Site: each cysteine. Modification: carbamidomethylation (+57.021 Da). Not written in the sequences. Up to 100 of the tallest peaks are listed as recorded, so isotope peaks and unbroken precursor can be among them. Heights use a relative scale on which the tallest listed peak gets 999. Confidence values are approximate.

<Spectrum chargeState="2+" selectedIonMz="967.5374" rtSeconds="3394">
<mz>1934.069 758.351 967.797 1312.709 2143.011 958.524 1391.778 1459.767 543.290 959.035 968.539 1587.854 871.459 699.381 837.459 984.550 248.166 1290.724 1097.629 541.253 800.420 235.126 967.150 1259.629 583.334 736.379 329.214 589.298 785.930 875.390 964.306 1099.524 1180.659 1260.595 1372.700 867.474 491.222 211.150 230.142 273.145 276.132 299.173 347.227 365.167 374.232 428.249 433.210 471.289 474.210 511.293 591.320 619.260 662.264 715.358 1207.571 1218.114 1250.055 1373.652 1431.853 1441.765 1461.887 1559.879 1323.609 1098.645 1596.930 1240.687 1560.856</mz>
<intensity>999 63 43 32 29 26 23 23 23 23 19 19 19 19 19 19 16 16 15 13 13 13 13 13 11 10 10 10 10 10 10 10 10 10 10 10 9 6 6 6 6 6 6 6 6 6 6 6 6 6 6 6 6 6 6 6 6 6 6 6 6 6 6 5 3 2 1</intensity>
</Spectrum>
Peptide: RTAVDSGIALLTNFQVTK, probability 0.90
PTMs: none
Elemental formula: C85H144N24O27
Precursor error: -1.6 ppm
Explained intensity: 70%
Cleavages seen: 8 of 17
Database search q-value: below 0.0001
Precursor neutral mass: 1933.060 Da
Order not shown by the fragments: R1-D5, S6-I8, T12-N13, V16-K18
Ions assigned: precursor (1934.069) | b13 (1312.709) | precursor-H2O++ (958.524) | y13 (1391.778) | b14 (1459.767) | b5 (543.290) | b15 (1587.854) | b9 (871.459) | y7 (837.459) | b10 (984.550) | b11 (1097.629) | b8 (800.420) | y3-H2O (329.214) | b12-H2O (1180.659) | y3 (347.227) | b12-NH3++ (591.320) | b14-H2O (1441.765)

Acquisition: For digestion, trypsin was used.